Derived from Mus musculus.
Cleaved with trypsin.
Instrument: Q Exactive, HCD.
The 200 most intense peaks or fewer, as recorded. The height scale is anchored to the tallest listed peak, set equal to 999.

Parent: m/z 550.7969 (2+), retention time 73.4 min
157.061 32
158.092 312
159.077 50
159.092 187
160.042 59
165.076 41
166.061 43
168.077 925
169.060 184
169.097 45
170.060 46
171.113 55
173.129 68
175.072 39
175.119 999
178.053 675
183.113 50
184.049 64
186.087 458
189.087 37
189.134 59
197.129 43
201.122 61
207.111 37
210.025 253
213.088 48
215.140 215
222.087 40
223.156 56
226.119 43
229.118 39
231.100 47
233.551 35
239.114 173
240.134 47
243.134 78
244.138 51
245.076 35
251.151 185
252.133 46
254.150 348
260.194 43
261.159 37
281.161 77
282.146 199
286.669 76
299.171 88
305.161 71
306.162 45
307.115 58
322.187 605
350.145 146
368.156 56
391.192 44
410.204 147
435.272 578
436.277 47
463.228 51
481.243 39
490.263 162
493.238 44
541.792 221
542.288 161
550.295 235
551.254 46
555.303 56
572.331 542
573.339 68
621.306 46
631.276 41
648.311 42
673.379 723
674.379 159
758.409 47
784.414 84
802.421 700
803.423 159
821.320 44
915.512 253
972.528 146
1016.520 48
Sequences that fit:
#1 QGIETHLFR	0.99
Modifications: none
Precursor mass error: +1.6 ppm
Intensity explained: 70%
Bond coverage: 8 of 8
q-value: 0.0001
From protein: Beta-1-syntrophin (Sntb1, Q99L88)
Location: 405-413
Protein's organism: Mus musculus
Neutral mass: 1099.579 Da
Annotation: {"175.12": "y1 +R", "322.19": "y2 +F", "435.27": "y3 +L", "572.33": "y4 +H", "286.67": "y4^2", "673.38": "y5 +T", "802.42": "y6 +E", "915.51": "y7 +I", "972.53": "y8 +G", "186.09": "b2 +QG", "299.17": "b3 +I", "305.16": "y2-17", "555.30": "y4-17", "784.41": "y6-18", "168.08": "b2-18", "169.06": "b2-17", "281.16": "b3-18", "282.15": "b3-17", "410.20": "b4-18", "648.31": "b6-18", "158.09": "a2", "541.79": "prec-18^2", "171.11": "internal GI", "215.14": "internal IE-28", "223.16": "internal HL-28", "239.11": "internal TH", "243.13": "internal IE", "251.15": "internal HL", "261.16": "internal LF", "350.15": "internal ETH-18", "368.16": "internal ETH", "481.24": "internal IETH", "436.28": "y3 13C", "573.34": "y4 13C", "674.38": "y5 13C", "803.42": "y6 13C"}